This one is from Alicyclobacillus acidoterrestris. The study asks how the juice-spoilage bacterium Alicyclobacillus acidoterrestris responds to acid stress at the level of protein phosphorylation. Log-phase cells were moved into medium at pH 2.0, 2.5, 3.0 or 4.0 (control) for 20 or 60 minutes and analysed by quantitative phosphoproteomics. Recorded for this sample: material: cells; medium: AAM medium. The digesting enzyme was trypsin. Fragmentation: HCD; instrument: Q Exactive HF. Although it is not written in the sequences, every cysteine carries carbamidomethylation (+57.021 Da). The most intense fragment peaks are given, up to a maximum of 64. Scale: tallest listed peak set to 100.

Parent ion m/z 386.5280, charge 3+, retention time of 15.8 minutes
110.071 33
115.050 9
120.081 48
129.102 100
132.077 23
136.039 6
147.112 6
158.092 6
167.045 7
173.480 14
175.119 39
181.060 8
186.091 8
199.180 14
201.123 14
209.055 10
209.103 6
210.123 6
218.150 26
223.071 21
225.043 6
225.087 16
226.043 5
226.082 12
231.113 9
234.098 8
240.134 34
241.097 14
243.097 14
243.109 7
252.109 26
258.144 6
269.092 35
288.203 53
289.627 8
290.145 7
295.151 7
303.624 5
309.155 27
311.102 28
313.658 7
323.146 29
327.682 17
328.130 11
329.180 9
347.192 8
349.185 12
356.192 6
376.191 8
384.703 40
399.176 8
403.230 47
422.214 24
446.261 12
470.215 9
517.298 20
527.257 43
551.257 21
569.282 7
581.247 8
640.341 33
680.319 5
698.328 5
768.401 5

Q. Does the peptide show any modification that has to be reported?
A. The answer is no.

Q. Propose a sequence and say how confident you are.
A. {"NQFGGHAVEKA": "near certain, 99%"}

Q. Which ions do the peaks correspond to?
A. 218.150 y2, 347.192 y3, 446.261 y4, 517.298 y5, 327.682 y6++, 356.192 y7++, 768.401 y8, 384.703 y8++, 243.109 b2, 201.123 y2-NH3, 329.180 y3-H2O, 376.191 y8-NH3++, 226.082 b2-NH3, 252.109 internal-GGH, 323.146 internal-GGHA, 399.176 internal-FGGH, 110.071 imm H, 120.081 imm F